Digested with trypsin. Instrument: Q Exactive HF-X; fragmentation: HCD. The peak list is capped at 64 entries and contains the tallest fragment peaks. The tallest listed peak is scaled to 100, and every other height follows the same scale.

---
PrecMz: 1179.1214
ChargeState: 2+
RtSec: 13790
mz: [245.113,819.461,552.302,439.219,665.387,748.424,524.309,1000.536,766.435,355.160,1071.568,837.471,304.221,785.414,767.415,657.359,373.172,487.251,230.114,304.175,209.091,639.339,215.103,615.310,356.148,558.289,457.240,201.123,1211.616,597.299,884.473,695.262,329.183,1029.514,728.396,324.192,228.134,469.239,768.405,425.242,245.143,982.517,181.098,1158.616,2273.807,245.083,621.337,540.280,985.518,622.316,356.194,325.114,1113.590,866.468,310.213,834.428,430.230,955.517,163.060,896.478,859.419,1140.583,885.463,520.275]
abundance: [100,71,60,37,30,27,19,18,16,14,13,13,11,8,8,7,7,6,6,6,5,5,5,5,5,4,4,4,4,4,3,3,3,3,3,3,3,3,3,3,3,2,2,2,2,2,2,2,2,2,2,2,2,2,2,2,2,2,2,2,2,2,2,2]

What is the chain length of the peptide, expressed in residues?
The peptide is 23 residues long.

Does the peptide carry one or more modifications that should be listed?
Yes, this peptide carries cyclisation to pyroglutamate on the N-terminus.

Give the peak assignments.
215.103 = internal VD | 228.134 = internal QV | 230.114 = internal TQ | 245.113 = y2 | 324.192 = b3 | 329.183 = internal TQV | 355.160 = y3-18 | 356.148 = y3-17 | 356.194 = internal QVQ | 373.172 = y3 | 430.230 = internal TTQV | 439.219 = b4 | 457.240 = internal TQVQ | 524.309 = a5 | 552.302 = b5 | 665.387 = b6 | 748.424 = b7-18 | 766.435 = b7 | 819.461 = b8-18 | 837.471 = b8 | 859.419 = y8 | 982.517 = b9-18 | 1000.536 = b9 | 1029.514 = y10 | 1071.568 = b10

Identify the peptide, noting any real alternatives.
[Gln->pyro-Glu]-QIVDILTAYASAVGIGTTQVQPE
Confidence: 99%

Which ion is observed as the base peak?
Identity of m/z 245.113: y2 - the last 2 residues (PE), charge 1+.

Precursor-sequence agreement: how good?
The calculated m/z is 1179.1154, so the error is +5.1 ppm.

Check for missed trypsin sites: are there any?
Zero.